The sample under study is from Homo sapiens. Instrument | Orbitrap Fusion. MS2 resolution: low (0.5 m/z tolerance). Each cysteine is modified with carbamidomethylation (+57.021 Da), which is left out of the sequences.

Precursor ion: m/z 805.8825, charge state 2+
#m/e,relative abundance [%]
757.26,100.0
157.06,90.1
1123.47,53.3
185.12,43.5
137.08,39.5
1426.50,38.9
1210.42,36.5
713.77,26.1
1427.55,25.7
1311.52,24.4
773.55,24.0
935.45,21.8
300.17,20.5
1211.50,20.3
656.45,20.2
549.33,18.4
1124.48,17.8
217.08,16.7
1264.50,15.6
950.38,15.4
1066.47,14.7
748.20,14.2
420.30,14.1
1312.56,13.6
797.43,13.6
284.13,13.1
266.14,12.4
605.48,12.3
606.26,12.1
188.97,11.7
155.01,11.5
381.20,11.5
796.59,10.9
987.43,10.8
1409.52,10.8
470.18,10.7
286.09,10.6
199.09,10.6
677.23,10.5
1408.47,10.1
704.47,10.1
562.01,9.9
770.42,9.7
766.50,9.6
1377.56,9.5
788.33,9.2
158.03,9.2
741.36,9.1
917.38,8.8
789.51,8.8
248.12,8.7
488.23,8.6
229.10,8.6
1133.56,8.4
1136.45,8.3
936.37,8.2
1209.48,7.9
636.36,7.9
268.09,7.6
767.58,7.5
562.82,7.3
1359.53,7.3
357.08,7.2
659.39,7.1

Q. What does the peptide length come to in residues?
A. 14 residues long.

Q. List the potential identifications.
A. AIDTSGMEEQEK[Label:13C(6)15N(2)]EK[Label:13C(6)15N(2)]
Match probability: 0.99

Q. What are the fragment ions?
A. a2 (157.06); y9 (1123.47); b2 (185.12); y1-H2O (137.08); y12 (1426.50); y10 (1210.42); y12²⁺ (713.77); y12+i (1427.55); y11 (1311.52); y7 (935.45); b3 (300.17); y10+i (1211.50); y11²⁺ (656.45); y4 (549.33); y9+i (1124.48); y8 (1066.47); y3 (420.30); y11+i (1312.56); y2 (284.13); y2-H2O (266.14); y1 (155.01); b5-H2O (470.18); y5 (677.23); y13²⁺ (770.42); y6-H2O or b8-NH3 (788.33); b5 (488.23); y7+i (936.37); y5-H2O (659.39)

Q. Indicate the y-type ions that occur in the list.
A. y1, y2, y3, y4, y5, y7, y8, y9, y10, y11, y12 and y13.

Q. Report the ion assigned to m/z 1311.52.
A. What appears at m/z 1311.52 is y11, namely the last 11 residues (TSGMEEQEKEK), charge 1+.

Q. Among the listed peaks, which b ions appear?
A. b2, b3 and b5.